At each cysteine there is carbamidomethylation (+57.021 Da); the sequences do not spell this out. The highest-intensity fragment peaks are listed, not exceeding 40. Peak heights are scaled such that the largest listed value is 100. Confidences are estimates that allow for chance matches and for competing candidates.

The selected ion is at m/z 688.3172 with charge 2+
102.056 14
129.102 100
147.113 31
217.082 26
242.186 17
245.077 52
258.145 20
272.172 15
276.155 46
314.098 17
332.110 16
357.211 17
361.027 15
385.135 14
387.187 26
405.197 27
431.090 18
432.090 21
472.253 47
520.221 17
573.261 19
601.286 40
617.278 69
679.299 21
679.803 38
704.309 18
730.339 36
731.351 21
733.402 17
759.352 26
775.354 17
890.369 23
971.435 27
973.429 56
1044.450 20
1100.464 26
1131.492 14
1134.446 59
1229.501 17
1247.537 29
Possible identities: {"KLDEDASPN(+0.98)EEK": "very high"}
Modified residues: deamidation on N9
Matched intensity: 70%
From protein: Kinesin light chain 2 (KLC2, Q9H0B6)
Location: 145-156
Taxon: Homo sapiens
Observed mass: 1374.620 Da
Residues the ladder does not order: none
Peak identities: 147.113 [y1 +K] | 276.155 [y2 +E] | 405.197 [y3 +E] | 520.221 [y4 +N(+0.98)] | 617.278 [y5 +P] | 704.309 [y6 +S] | 775.354 [y7 +A] | 890.369 [y8 +D] | 1134.446 [y10 +DE] | 1247.537 [y11 +L] | 242.186 [b2 +KL] | 357.211 [b3 +D] | 601.286 [b5 +ED] | 759.352 [b7 +AS] | 971.435 [b9 +PN(+0.98)] | 1100.464 [b10 +E] | 1229.501 [b11 +E] | 129.102 [y1-H2O] | 258.145 [y2-H2O] | 387.187 [y3-H2O] | 679.299 [parent-H2O²⁺] | 679.803 [parent-NH3²⁺] | 217.082 [int DE-CO] | 245.077 [int DE] | 102.056 [E immonium]

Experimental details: The biological material was derived from Homo sapiens. Sample conditions: material: prostate tissue, FFPE radical prostatectomy; extract: whole cell protein extract, FASP digest; method: super-SILAC spike-in, SAX fractionation, Q Exactive. Digestion: trypsin. The spectra were recorded with HCD fragmentation.